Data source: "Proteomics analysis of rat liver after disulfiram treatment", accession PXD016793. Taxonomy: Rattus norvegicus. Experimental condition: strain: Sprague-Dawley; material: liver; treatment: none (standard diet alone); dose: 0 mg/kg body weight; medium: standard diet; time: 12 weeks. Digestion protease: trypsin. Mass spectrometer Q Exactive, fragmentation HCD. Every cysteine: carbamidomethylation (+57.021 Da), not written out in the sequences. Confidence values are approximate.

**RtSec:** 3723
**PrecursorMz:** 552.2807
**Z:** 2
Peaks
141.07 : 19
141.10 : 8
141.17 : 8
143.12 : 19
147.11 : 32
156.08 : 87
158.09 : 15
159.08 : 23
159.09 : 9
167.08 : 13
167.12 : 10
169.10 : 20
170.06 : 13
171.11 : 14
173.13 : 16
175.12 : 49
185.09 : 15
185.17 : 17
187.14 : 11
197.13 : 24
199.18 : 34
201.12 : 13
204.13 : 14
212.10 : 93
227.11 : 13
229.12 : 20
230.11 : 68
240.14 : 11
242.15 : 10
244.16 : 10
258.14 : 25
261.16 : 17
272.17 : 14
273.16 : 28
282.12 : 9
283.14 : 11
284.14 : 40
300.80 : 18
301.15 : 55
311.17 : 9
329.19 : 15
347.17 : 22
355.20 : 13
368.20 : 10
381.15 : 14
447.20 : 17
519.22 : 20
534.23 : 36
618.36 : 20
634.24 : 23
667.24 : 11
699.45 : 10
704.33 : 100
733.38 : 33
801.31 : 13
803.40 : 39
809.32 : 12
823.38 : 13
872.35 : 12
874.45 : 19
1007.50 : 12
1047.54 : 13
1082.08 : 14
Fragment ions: {"156.08": "y(1)", "227.11": "y(2)", "284.14": "y(3)", "447.20": "y(4)", "534.23": "y(5)", "704.33": "y(7)", "803.40": "y(8)", "874.45": "y(9)", "159.08": "b(2)", "230.11": "b(3)", "301.15": "b(4)", "141.07": "b(2)-H2O", "212.10": "b(3)-H2O", "283.14": "b(4)-H2O", "273.16": "a(4)", "143.12": "internal-AV-CO", "171.11": "internal-AV", "173.13": "internal-LS-CO", "201.12": "internal-LS", "242.15": "internal-AAV", "258.14": "internal-GLS"}
Likeliest peptide: ASAAVGLSYGAH
Reliability: 0.99
PTMs: none; Monoisotopic mass: 1102.5407 Da; Mass error: +5.5 ppm; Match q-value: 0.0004; From protein: Isovaleryl-CoA dehydrogenase, mitochondrial (Ivd, P12007); Location: 119-130; Species: Rattus norvegicus; Precursor neutral mass: 1102.547 Da; Residues the ladder does not order: A1-S2, G6-L7